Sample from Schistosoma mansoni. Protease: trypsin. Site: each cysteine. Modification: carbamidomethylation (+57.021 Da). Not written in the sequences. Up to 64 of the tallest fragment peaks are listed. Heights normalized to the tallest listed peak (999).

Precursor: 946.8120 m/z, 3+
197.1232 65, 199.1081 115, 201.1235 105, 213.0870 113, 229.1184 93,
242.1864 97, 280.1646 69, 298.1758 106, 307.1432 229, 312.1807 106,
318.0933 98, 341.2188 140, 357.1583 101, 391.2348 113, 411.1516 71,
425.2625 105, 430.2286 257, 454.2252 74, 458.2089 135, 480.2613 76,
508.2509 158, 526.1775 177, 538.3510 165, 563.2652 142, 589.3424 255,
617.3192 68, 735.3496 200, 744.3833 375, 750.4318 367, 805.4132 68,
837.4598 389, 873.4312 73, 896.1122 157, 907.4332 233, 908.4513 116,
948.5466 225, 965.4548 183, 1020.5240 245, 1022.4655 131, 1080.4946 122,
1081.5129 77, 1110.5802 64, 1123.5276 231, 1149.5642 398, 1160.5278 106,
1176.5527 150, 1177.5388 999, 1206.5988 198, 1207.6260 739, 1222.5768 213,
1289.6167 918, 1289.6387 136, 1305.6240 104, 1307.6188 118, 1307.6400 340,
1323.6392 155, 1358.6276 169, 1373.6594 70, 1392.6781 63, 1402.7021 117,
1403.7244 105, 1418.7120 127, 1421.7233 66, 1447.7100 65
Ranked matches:
#1 ALADHHVYLEGTLLKPN[Deamidated]MVTAGQACK (98%)
Calculated monoisotopic mass: 2837.4204 Da | Precursor mass error: -2.2 ppm | Bonds covered: 15 of 25 | Taxon: Schistosoma mansoni | Precursor neutral mass: 2837.414 Da | Order not fixed by the main ion series: A1-H5, H6-V7, M18-V19, T20-A21, G22-A24, C25-K26
Peak assignments: VT internal = 201.1235; PN[Deamidated] internal = 213.0870; LK internal = 242.1864; y2 = 307.1432; b8 2+ = 454.2252; b5 = 508.2509; y5 = 563.2652; y7 = 735.3496; b7 = 744.3833; b8 = 907.4332; y9 = 965.4548; b9 = 1020.5240; y10 = 1080.4946; b10 = 1149.5642; y11-NH3 = 1160.5278; y11 = 1177.5388; b11 = 1206.5988; b12-H2O = 1289.6167; y12 = 1305.6240; b12 = 1307.6400; b13-H2O = 1402.7021; y13 = 1418.7120